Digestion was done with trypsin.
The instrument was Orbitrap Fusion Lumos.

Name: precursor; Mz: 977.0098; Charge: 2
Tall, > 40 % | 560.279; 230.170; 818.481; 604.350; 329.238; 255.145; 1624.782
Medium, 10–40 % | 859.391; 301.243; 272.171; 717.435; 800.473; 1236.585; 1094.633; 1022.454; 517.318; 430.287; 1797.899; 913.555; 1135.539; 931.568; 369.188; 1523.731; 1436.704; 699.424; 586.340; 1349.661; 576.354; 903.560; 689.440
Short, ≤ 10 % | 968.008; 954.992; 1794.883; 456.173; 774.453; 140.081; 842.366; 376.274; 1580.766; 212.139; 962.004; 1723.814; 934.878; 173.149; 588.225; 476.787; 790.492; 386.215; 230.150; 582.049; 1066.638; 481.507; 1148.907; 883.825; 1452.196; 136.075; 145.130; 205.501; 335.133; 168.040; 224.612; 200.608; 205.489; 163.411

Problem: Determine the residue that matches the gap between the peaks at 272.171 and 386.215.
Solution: The observed gap, 114.044, agrees with the residue mass of asparagine (N), 114.043.

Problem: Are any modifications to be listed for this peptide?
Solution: Yes, a TMT 6/10/11-plex tag on the N-terminus.

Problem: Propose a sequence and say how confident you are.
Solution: (tmt)-VTSSITIYPSDSSNPR
Match confidence: 0.99

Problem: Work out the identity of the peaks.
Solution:
272.17,y2
386.22,y3
560.28,y5
859.39,y8
1022.45,y9
1135.54,y10
1236.59,y11
1349.66,y12
1436.70,y13
1523.73,y14
1624.78,y15
329.24,b1
430.29,b2
517.32,b3
604.35,b4
717.44,b5
818.48,b6
931.57,b7
1094.63,b8
255.15,y2-NH3
369.19,y3-NH3
842.37,y8-NH3
586.34,b4-H2O
699.42,b5-H2O
800.47,b6-H2O
913.56,b7-H2O
301.24,a1
576.35,a4
689.44,a5
790.49,a6
1066.64,a8
968.01,prec-H2O 2+
588.23,PSDSSN internal
136.08,imm. Y
230.17,cleaved tag

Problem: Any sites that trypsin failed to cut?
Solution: No site was missed.

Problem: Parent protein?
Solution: Leucine zipper protein 1 (A0A8C0RAE8), residues 794 to 809 (other genes whose proteins hold it: 2).